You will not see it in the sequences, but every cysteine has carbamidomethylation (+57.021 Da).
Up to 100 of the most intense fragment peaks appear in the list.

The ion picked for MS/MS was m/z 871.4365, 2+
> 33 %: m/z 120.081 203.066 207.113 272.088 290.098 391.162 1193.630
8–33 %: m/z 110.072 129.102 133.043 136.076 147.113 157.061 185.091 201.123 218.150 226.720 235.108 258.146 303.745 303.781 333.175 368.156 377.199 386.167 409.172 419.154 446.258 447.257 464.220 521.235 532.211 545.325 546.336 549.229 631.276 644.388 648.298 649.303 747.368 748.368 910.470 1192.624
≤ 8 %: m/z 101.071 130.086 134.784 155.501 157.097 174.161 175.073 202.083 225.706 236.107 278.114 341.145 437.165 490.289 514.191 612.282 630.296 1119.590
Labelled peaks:
147.113 → y1
218.150 → y2
333.175 → y3
446.258 → y4
545.325 → y5
644.388 → y6
1192.624 → y11
203.066 → b2
290.098 → b3
437.165 → b4
129.102 → y1-H2O
130.086 → y1-NH3
201.123 → y2-NH3
272.088 → b3-H2O
419.154 → b4-H2O
175.073 → a2
409.172 → a4
157.097 → int. PS-CO
185.091 → int. PS
202.083 → int. SN
207.113 → int. SF-CO
235.108 → int. SF
278.114 → int. NY
386.167 → int. PSSN
549.229 → int. PSSNY
648.298 → int. PSSNYV
120.081 → imm(F)
136.076 → imm(Y)
Possible sequences:
- SDSFIPSSNYVVIDAK (very high, 99%)
Mods: none; Elemental formula: C78H120N18O27; Monoisotopic mass: 1740.8570 Da; Precursor error: +0.8 ppm; Matched intensity: 64%; Bonds covered: 10 of 15; Protein: RE62495p (SmydA-9, Q8SYH2); Residues: 361-376; Stretches of unproven order: S1-D2, P6-Y10

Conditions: The sample is from Drosophila melanogaster. Experimental condition: extract: affinity pull-down. Proteins were subjected to digestion with trypsin. Acquisition: HCD on Q Exactive.